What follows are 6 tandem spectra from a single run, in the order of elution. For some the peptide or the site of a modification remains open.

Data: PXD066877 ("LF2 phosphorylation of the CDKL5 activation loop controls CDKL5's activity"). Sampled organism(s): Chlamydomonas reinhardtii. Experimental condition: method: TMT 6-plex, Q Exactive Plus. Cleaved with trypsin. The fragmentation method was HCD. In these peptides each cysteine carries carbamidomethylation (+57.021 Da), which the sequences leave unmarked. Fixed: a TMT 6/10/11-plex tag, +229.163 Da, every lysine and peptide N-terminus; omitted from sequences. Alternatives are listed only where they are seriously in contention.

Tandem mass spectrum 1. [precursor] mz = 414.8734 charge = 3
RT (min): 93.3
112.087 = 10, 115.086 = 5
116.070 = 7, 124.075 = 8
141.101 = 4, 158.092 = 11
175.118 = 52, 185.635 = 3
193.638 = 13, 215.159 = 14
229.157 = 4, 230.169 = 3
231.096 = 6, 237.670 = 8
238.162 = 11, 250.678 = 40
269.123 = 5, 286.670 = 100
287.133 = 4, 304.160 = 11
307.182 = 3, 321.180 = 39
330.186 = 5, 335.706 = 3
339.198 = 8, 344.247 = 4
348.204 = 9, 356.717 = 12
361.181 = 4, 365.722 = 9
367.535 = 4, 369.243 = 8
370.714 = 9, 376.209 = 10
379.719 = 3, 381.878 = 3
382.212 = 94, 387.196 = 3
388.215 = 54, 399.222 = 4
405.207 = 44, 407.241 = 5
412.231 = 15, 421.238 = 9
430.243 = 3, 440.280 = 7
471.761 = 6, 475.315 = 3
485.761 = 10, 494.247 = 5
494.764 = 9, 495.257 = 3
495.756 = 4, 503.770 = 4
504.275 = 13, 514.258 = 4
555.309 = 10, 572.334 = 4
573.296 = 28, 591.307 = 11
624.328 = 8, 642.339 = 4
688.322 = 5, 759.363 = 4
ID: RADS(+79.97)VTER
Match confidence: 0.99
Lower-ranked matches: none found
Calculated monoisotopic mass: 1241.5968 Da; Intensity explained: 60%; Measured neutral mass: 1241.598 Da
Fragment matches:
mz,ion
175.12,y1
304.16,y2
405.21,y3
504.28,y4
193.64,b1²⁺
229.16,b2²⁺
572.33,b3
286.67,b3²⁺
158.09,y1-NH3
287.13,y2-NH3
387.20,y3-H2O
573.30,y5-H3PO4
688.32,y6-H3PO4
759.36,y7-H3PO4
440.28,b2-NH3
555.31,b3-NH3
321.18,b4-H3PO4²⁺
370.71,b5-H3PO4²⁺
421.24,b6-H3PO4²⁺
485.76,b7-H3PO4²⁺
382.21,parent-H3PO4³⁺
231.10,int TE
112.09,R-NH3 immonium
230.17,cleaved tag

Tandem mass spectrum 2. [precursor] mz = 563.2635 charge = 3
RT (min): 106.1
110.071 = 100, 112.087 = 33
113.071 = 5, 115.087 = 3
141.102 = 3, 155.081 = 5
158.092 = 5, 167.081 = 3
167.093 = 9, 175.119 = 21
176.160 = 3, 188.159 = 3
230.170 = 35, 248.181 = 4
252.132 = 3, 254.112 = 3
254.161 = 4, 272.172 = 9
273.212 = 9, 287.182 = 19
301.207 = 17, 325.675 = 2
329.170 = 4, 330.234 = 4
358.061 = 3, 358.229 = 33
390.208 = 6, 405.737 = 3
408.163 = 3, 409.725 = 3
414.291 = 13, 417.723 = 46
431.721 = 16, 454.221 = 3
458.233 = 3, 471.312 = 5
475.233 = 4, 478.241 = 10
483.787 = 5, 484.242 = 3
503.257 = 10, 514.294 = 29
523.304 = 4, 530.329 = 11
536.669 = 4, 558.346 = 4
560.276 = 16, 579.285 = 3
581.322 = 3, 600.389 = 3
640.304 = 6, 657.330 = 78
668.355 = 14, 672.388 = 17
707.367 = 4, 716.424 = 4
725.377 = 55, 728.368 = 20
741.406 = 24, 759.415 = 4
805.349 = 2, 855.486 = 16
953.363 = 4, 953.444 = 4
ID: QPS(+79.97)GSGHAPGPSSGR
Match confidence: 0.60
Lower-ranked matches: QPSGS(+79.97)GHAPGPSSGR (confidence 0.35)
The peaks do not settle the modification site.
Source protein: Inositol polyphosphate-related phosphatase domain-containing protein (CHLRE_11g467546v5, A0A2K3D791); Residues: 358-372; Measured neutral mass: 1686.769 Da
Fragment matches (first sequence):
mz,ion
175.12,y1
503.26,y5
252.13,y5²⁺
560.28,y6
657.33,y7
329.17,y7²⁺
728.37,y8
358.23,b1
158.09,y1-NH3
640.30,y7-NH3
581.32,b4-H3PO4
668.36,b5-H3PO4
725.38,b6-H3PO4
805.35,b6-H2O
431.72,b7-H3PO4²⁺
330.23,a1
155.08,int PG
110.07,H immonium
112.09,R-NH3 immonium
230.17,cleaved tag

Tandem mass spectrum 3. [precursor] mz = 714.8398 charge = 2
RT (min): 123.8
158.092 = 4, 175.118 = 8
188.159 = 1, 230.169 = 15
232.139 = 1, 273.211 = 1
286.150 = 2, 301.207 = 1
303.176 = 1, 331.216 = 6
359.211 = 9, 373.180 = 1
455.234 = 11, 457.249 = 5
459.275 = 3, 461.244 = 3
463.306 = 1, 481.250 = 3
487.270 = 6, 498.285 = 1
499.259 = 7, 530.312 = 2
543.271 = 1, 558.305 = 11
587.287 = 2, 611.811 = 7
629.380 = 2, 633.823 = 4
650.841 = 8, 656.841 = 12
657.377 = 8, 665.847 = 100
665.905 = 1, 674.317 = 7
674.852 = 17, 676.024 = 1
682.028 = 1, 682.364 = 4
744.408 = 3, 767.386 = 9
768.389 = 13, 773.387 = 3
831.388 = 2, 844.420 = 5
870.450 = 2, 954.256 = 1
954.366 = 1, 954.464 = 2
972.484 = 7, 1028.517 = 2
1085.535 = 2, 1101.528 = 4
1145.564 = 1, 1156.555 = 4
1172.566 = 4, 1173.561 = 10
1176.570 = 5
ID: EQAVSGS(+79.97)ASGAR
Match confidence: 0.95
Lower-ranked matches: none found
Calculated monoisotopic mass: 1427.6609 Da; Intensity explained: 60%; Source protein: Uncharacterized protein (CHLRE_10g440550v5, A0A2K3DAH4); Residues: 2207-2218; Measured neutral mass: 1427.665 Da
Fragment matches:
mz,ion
175.12,y1
303.18,y3
461.24,y5
359.21,b1
487.27,b2
558.31,b3
657.38,b4
744.41,b5
158.09,y1-NH3
286.15,y3-NH3
373.18,y4-NH3
587.29,y7-H3PO4
674.32,y8-H3PO4
773.39,y9-H3PO4
844.42,y10-H3PO4
972.48,y11-H3PO4
870.45,b7-H3PO4
1028.52,b9-H3PO4
1085.54,b10-H3PO4
331.22,a1
459.28,a2
530.31,a3
629.38,a4
665.85,parent-H3PO4²⁺
230.17,cleaved tag

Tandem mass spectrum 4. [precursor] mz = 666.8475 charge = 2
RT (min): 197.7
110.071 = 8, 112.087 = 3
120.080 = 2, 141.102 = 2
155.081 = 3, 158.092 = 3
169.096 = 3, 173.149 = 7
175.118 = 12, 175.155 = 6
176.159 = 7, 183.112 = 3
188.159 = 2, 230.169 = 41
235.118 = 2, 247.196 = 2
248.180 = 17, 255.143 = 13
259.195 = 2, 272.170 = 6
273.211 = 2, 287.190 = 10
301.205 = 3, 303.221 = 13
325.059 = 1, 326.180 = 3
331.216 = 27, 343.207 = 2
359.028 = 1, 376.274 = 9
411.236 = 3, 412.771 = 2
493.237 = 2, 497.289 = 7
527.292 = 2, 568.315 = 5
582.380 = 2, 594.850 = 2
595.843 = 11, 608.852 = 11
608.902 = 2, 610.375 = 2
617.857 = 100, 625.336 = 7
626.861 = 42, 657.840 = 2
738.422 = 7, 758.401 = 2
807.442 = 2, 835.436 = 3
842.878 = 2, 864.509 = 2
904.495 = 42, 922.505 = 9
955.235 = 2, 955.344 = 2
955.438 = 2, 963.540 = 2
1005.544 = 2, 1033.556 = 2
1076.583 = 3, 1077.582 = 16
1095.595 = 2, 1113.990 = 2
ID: TPS(+79.97)LGPGAAPR
Match confidence: 0.98
Lower-ranked matches: none found
Calculated monoisotopic mass: 1331.6802 Da; Intensity explained: 59%; Source protein: Uncharacterized protein (CHLRE_11g475600v5, A0A2K3D8B9); Residues: 662-672; Measured neutral mass: 1331.680 Da
Fragment matches:
mz,ion
175.12,y1
272.17,y2
343.21,y3
568.32,y6
625.34,y7
738.42,y8
331.22,b1
158.09,y1-NH3
255.14,y2-NH3
326.18,y3-NH3
807.44,y9-H3PO4
904.50,y10-H3PO4
497.29,b3-H3PO4
610.38,b4-H3PO4
963.54,b9-H3PO4
303.22,a1
617.86,parent-H3PO4²⁺
657.84,parent-H2O²⁺
141.10,int AP-CO
155.08,int GP
169.10,int AP
112.09,R-NH3 immonium
230.17,cleaved tag

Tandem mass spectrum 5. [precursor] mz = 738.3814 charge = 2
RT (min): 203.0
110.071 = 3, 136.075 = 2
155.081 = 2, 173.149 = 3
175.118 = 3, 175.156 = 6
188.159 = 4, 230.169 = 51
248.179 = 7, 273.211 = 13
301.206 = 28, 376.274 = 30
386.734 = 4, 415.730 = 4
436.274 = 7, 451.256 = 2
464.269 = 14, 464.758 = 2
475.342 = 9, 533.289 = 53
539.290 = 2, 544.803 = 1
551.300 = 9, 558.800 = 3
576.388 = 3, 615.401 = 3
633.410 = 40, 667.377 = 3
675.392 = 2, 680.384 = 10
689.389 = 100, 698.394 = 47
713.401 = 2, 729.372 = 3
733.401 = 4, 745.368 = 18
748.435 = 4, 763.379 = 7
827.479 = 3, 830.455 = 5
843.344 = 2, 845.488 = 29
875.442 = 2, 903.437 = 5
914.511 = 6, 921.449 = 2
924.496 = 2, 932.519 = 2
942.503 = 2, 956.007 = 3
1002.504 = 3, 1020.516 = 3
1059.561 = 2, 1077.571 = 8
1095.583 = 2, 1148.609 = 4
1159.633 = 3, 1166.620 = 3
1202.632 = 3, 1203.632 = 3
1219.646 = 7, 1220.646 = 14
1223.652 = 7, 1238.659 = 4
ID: AYS(+79.97)PDGTVK
Match confidence: 0.99
Lower-ranked matches: none found
Calculated monoisotopic mass: 1474.7475 Da; Intensity explained: 69%; Source protein: Uncharacterized protein (CHLRE_04g216000v5, A0A2K3DTQ6); Residues: 253-261; Measured neutral mass: 1474.748 Da
Fragment matches:
mz,ion
376.27,y1
475.34,y2
576.39,y3
633.41,y4
748.44,y5
845.49,y6
301.21,b1
464.27,b2
843.34,b5
615.40,y4-H2O
827.48,y6-H2O
914.51,y7-H3PO4
1077.57,y8-H3PO4
539.29,y8-H3PO4²⁺
533.29,b3-H3PO4
745.37,b5-H3PO4
903.44,b7-H3PO4
1002.50,b8-H3PO4
273.21,a1
436.27,a2
689.39,parent-H3PO4²⁺
729.37,parent-H2O²⁺
136.08,Y immonium
230.17,cleaved tag

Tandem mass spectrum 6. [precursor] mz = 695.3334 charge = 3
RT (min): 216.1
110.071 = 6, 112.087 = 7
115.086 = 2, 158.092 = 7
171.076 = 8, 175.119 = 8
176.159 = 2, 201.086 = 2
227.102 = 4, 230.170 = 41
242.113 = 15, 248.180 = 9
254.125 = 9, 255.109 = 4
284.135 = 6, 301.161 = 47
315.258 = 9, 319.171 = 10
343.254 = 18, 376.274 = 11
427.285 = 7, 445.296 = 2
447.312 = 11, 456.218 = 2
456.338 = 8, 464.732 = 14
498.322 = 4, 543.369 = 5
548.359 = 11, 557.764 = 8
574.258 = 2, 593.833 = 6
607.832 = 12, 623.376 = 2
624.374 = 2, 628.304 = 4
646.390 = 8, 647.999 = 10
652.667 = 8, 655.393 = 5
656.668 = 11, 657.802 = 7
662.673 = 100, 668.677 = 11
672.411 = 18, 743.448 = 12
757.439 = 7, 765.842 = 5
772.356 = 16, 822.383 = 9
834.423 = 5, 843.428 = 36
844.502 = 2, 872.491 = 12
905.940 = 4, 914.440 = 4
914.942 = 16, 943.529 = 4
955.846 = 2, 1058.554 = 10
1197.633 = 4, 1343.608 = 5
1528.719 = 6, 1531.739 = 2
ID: LISEAEADRPTSADGS(+79.97)R
Match confidence: 0.65
Lower-ranked matches: LISEAEADRPTS(+79.97)ADGSR (confidence 0.30); LISEAEADRPT(+79.97)SADGSR (confidence 0.05)
The peaks do not settle the modification site.
Measured neutral mass: 2082.978 Da
Fragment matches (first sequence):
mz,ion
175.12,y1
343.25,b1
456.34,b2
543.37,b3
672.41,b4
743.45,b5
872.49,b6
943.53,b7
1058.55,b8
607.83,b9²⁺
843.43,b14²⁺
158.09,y1-NH3
301.16,y3-H3PO4
574.26,y6-H3PO4
772.36,y8-H3PO4
464.73,y9-H3PO4²⁺
557.76,y11-H3PO4²⁺
657.80,y13-H3PO4²⁺
765.84,y15-H3PO4²⁺
822.38,y16-H3PO4²⁺
1197.63,b9-NH3
834.42,b14-H2O²⁺
315.26,a1
844.50,a6
662.67,parent-H3PO4³⁺
201.09,int EA
112.09,R-NH3 immonium
230.17,cleaved tag